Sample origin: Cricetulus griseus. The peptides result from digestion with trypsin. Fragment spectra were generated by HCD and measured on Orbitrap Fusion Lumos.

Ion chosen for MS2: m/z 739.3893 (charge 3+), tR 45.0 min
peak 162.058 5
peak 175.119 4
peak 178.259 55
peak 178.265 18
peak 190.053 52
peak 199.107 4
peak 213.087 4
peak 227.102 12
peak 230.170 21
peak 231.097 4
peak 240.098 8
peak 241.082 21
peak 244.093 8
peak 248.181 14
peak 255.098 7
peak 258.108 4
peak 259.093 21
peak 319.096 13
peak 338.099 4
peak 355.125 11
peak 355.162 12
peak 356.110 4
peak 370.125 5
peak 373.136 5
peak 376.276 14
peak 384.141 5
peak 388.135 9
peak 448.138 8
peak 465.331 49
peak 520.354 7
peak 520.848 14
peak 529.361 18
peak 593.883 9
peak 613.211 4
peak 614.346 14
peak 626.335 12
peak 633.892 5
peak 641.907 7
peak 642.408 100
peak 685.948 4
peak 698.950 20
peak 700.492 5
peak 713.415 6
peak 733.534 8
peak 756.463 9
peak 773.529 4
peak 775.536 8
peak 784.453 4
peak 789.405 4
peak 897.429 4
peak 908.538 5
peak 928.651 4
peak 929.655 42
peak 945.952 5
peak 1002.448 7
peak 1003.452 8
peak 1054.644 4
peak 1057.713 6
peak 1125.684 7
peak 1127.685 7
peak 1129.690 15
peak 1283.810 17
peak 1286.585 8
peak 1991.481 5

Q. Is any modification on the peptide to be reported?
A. Yes, it bears acetylation on the N-terminus, oxidation on M1, a TMT 6/10/11-plex tag on K13 and a TMT 6/10/11-plex tag on K14.

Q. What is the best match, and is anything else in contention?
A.
  [+42.0106]-M[+15.9949]EEEQDLPEQPVK[+229.1629]K[+229.1629] (0.99)

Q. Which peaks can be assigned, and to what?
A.
| m/z | ion |
|---|---|
| 376.276 | y1+ |
| 733.534 | y2+ |
| 929.655 | y4+ |
| 465.331 | y4++ |
| 1057.713 | y5+ |
| 529.361 | y5++ |
| 593.883 | y6++ |
| 1283.810 | y7+ |
| 642.408 | y7++ |
| 698.950 | y8++ |
| 756.463 | y9++ |
| 190.053 | b1+ |
| 319.096 | b2+ |
| 448.138 | b3+ |
| 520.848 | y5-NH3++ |
| 633.892 | y7-NH3++ |
| 255.098 | b2-CH4SO+ |
| 384.141 | b3-CH4SO+ |
| 162.058 | a1+ |
| 199.107 | int PE-CO |
| 227.102 | int PE |
| 231.097 | int EE-CO |
| 240.098 | int EQ-H2O |
| 241.082 | int EE-H2O |
| 244.093 | int QD |
| 258.108 | int EQ |
| 259.093 | int EE |
| 355.125 | int EQD-H2O |
| 355.162 | int PEQ |
| 370.125 | int EEE-H2O |
| 373.136 | int EQD |
| 388.135 | int EEE |
| 908.538 | int PEQPVK[+229.1629] |
| 230.170 | tag ion |

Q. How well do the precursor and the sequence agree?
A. The computed m/z is 739.3889; the error is therefore +0.6 ppm.

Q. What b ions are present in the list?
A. b1, b2 and b3.

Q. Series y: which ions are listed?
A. y1, y2, y4, y5, y6, y7, y8 and y9.